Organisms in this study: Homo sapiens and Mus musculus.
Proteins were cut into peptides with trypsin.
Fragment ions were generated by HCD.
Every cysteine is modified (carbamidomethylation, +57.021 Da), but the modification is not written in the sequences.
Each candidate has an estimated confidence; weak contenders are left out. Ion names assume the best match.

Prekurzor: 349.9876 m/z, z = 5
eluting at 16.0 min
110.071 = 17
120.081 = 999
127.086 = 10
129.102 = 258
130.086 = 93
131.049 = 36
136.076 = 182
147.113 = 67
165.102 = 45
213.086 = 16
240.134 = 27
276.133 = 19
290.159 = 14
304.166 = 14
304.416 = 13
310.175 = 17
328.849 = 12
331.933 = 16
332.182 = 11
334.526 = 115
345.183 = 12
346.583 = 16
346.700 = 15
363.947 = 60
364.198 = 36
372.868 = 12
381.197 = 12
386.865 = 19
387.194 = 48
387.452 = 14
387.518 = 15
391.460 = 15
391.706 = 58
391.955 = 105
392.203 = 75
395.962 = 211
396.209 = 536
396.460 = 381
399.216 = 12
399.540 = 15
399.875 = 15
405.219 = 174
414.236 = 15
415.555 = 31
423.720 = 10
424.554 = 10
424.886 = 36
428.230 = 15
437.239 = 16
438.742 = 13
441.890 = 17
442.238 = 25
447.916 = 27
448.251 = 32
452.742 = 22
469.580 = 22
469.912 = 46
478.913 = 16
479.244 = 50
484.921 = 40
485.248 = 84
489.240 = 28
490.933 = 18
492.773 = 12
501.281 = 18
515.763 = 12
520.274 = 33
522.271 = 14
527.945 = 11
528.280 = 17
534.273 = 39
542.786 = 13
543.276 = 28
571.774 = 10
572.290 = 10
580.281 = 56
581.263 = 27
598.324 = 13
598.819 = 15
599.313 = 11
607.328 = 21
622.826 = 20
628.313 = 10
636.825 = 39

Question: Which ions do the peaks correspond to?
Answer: 120.081 [imm F], 129.102 [y(1)-H2O], 136.076 [imm Y], 405.219 [y(9)+++], 334.526 [y(7)+++], 130.086 [y(1)-NH3], 147.113 [y(1)], 520.274 [b(8)-H2O++], 448.251 [y(10)+++ iso1], 447.916 [y(10)+++], 607.328 [y(9)++], 276.133 [b(2)], 490.933 [y(11)+++], 501.281 [y(7)++], 441.890 [b(10)+++], 110.071 [imm H], 310.175 [y(2)], 346.583 [precursor-NH3^5], 598.819 [y(9)-NH3++], 598.324 [y(9)-H2O++], 372.868 [y(8)+++], 492.773 [y(7)-NH3++], 345.183 [y(5)++]

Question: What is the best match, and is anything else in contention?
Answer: FQEKPDRRHELYK, 99%

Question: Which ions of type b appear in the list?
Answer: b2 and b10.

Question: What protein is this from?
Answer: Secernin-1 (SCRN1, Q12765, Homo sapiens), residues 337 to 349 (other genes whose proteins hold it: 1).